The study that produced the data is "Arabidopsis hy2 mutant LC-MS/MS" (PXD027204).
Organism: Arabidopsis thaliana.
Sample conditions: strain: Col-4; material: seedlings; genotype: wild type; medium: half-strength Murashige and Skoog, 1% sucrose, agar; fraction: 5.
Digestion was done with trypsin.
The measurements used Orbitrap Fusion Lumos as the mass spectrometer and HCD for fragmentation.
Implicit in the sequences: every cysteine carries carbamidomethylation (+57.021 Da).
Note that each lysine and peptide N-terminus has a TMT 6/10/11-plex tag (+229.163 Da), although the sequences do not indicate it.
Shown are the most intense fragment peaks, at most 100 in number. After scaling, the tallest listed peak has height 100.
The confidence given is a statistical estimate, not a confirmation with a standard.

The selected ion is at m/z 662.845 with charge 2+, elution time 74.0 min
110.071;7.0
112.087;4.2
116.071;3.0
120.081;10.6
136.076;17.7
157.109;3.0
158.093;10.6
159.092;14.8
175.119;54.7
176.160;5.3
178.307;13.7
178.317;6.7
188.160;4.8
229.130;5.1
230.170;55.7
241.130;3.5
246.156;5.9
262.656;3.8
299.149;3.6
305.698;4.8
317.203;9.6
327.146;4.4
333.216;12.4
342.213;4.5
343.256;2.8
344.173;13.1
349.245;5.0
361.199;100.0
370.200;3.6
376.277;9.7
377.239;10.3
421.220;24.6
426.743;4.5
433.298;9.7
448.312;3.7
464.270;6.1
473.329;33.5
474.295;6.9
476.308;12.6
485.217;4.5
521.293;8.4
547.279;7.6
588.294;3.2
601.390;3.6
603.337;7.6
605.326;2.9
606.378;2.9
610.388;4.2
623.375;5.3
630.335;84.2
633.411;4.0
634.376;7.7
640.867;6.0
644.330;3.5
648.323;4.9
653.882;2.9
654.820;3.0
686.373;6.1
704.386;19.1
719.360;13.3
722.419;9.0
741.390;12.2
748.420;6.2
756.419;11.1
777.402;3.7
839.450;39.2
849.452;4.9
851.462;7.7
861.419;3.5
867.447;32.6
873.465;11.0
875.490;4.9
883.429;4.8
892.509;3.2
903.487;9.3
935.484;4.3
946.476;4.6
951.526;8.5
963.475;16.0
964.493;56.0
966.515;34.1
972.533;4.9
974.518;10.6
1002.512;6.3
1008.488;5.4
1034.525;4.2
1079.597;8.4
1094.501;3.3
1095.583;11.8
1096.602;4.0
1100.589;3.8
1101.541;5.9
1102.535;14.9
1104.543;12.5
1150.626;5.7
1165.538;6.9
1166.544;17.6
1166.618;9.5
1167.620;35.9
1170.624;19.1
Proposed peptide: SFGLNTDWR [confident, 99%]
Modifications: only the fixed ones
Chemical formula: C57[13C]4H90N15[15N]O17
Theoretical neutral mass: 1323.6774 Da
Measured neutral mass: 1323.675 Da
Fragment matches:
y1: 175.119
y2: 361.199
y7: 861.419
y8: 1008.488
b1: 317.203
b2: 464.270
b3: 521.293
b4: 634.376
b5: 748.420
b7: 964.493
y1-H2O: 157.109
y1-NH3: 158.093
y2-NH3: 344.173
b7-H2O: 946.476
a4: 606.378
imm(R-NH3): 112.087
imm(F): 120.081
imm(W): 159.092
whole tag: 230.170
Likely co-fragmented peptide: MLETYVIAR (2+, m/z 662.88): y2 246.156, b2 474.295, b3 603.337, b4 704.386, y6 722.419, y7 851.462, b5 867.447, b6 966.515, b7 1079.597